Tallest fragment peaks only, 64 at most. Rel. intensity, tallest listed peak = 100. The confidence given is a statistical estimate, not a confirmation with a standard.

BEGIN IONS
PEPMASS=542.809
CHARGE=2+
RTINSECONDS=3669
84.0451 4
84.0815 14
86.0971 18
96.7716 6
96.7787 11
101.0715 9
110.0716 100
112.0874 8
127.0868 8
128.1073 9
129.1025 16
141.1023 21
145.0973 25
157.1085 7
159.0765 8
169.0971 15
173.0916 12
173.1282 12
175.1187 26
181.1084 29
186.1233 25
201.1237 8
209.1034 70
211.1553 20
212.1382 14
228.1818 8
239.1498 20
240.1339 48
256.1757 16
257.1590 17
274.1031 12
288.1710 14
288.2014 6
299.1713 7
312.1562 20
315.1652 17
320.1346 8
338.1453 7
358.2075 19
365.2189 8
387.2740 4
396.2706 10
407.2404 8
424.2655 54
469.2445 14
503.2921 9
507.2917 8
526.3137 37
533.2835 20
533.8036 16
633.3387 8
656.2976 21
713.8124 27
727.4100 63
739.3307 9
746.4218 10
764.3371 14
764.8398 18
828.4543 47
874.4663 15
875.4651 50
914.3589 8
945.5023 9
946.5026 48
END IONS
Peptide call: AK[+57.0215]TPQDVLR
Match probability: 0.85
Modifications: carbamidomethylation on K2
Calculated monoisotopic mass: 1083.6037 Da
Matched intensity: 26%
Peak identities:
- y1+, 175.1187
- y2+, 288.2014
- y3+, 387.2740
- y6+, 727.4100
- y7+, 828.4543
- y8++, 507.2917
- b2+, 257.1590
- b3+, 358.2075
- y1-H2O+, 157.1085
- b2-H2O+, 239.1498
- b2-NH3+, 240.1339
- p-H2O++, 533.8036
- immonium Q-NH3, 84.0451
- immonium L/I, 86.0971
- immonium Q, 101.0715
- immonium R-NH3, 112.0874

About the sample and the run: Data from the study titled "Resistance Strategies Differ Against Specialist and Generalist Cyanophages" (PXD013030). Experimental condition: organism: Synechococcus; treatment: cyanophage infection. Proteolysis: trypsin. Acquisition details: instrument Q Exactive, fragmentation HCD.